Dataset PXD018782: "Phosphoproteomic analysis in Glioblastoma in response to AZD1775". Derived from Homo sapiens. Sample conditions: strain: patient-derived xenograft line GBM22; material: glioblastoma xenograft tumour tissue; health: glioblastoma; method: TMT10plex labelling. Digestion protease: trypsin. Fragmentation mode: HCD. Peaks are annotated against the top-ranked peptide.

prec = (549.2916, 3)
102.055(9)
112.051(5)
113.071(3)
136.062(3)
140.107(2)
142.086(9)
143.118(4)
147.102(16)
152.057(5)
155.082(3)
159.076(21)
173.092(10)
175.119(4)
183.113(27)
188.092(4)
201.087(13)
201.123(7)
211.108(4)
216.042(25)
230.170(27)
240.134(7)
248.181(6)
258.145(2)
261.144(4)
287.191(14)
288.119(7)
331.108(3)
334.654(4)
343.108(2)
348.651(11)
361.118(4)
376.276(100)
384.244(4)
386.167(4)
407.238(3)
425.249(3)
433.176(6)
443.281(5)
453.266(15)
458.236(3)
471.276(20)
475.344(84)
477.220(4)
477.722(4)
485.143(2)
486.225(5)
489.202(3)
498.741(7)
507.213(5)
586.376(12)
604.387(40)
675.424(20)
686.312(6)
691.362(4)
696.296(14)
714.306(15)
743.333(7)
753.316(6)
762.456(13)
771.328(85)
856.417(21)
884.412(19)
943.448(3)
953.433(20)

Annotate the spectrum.
- 102.055: Imm-E
- 159.076: SA internal
- 173.092: AE-CO internal
- 183.113: LS-H2O internal
- 201.087: AE internal
- 201.123: LS internal
- 216.042: Imm-Y(ph)
- 230.170: tag ion
- 240.134: GLS-H2O internal
- 258.145: GLS internal
- 287.191: b1
- 288.119: SAE internal
- 376.276: y1
- 384.244: b2
- 443.281: a3
- 453.266: b3-H2O
- 471.276: b3
- 475.344: y2
- 485.143: PSY[Phospho]G internal
- 586.376: y3-H2O
- 604.387: y3
- 675.424: y4
- 686.312: a4
- 696.296: b4-H2O
- 714.306: b4
- 743.333: a5
- 753.316: b5-H2O
- 762.456: y5
- 771.328: b5
- 856.417: a6
- 884.412: b6
- 953.433: b7-H2O

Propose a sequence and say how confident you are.
[TMT6plex]-GPSY[Phospho]GLSAEVK[TMT6plex], 0.99

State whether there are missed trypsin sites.
None.

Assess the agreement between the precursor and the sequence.
Theoretical m/z = 549.2916, thus error = 0.0 ppm.